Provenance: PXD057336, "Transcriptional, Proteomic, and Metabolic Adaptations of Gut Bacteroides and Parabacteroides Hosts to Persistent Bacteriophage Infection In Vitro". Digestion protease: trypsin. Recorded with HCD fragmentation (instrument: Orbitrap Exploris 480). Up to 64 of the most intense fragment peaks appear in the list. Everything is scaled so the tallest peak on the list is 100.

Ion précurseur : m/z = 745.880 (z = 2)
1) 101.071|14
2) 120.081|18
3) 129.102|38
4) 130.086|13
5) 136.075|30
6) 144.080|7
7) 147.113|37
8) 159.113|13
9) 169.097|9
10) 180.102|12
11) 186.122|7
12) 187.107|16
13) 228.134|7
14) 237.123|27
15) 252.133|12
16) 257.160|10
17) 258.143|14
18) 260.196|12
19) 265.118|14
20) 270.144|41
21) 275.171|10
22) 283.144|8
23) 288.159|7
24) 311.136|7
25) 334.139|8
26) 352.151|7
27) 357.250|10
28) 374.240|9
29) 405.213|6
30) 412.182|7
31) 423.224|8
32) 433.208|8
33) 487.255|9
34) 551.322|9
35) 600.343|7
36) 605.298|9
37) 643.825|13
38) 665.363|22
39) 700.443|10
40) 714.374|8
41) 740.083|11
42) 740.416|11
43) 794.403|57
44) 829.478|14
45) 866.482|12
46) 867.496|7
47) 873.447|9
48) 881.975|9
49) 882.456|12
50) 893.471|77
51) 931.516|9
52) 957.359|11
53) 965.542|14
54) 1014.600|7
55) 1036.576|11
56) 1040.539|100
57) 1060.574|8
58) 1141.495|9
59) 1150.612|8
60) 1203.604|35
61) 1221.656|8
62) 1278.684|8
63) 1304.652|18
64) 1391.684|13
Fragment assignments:
  120.081 immonium F
  129.102 y1-H2O
  130.086 y1-NH3
  136.075 immonium Y
  147.113 y1
  159.113 a2
  169.097 b2-H2O
  187.107 b2
  237.123 internal TY-CO
  260.196 y2
  265.118 internal TY
  270.144 b3-H2O
  288.159 b3
  334.139 internal STY-H2O
  352.151 internal STY
  405.213 internal GSFL
  433.208 b4-H2O
  551.322 y5
  643.825 y11-H2O++
  665.363 y6
  794.403 y7
  893.471 y8
  1040.539 y9
  1203.604 y10
  1304.652 y11
  1391.684 y12
Candidate peptides:
* VSTYFVENGSFLK: 99%
PTMs: none
Elemental formula: C70H103N15O21
Share of listed intensity explained: 64%
Backbone bonds with an ion: 10 of 12
Observed mass: 1489.745 Da
Residues the ladder does not order: G9-F11